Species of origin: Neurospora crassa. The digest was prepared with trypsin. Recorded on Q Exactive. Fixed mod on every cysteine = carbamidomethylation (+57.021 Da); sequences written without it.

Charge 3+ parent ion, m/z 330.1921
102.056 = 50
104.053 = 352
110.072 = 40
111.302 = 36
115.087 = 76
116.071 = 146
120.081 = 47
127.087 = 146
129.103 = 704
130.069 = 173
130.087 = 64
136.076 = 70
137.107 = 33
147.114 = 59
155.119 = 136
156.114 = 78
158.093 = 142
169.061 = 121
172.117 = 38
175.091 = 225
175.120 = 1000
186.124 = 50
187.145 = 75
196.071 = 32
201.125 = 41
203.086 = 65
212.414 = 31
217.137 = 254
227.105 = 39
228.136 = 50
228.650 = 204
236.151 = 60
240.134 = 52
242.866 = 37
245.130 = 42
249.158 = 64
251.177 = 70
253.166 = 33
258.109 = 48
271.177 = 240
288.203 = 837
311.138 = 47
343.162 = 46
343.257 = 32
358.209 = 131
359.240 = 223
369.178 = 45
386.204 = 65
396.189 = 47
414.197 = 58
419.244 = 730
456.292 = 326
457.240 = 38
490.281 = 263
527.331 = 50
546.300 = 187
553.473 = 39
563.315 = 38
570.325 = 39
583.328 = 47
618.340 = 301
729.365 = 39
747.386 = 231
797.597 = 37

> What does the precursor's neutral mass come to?
Subtract 1.00728 from the m/z and multiply the result by 3: 987.554 Da.

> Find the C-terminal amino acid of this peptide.
Arginine [R].

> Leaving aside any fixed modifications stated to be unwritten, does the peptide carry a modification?
None.

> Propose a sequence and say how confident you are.
IKEGAAMIR [high, 99%]

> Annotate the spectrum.
- 175.12: y1
- 288.20: y2
- 419.24: y3
- 490.28: y4
- 618.34: y6
- 747.39: y7
- 570.33: b6
- 158.09: y1-NH3
- 271.18: y2-NH3
- 729.37: y7-H2O
- 175.09: internal AM-CO
- 203.09: internal AM
- 217.14: internal MI-CO
- 245.13: internal MI
- 258.11: internal EGA
- 386.20: internal KEGA
- 102.06: imm. E
- 104.05: imm. M

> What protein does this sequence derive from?
Probable pyridoxal 5'-phosphate synthase subunit pdx-1 (pdx-1, Q9C1K6), residues 145 to 153.

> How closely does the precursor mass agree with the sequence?
From the calculated m/z, 330.1918, an error of +0.9 ppm follows.

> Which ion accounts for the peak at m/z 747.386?
The peak at m/z 747.386 is the ion y7, which here means the last 7 residues (EGAAMIR), charge 1+.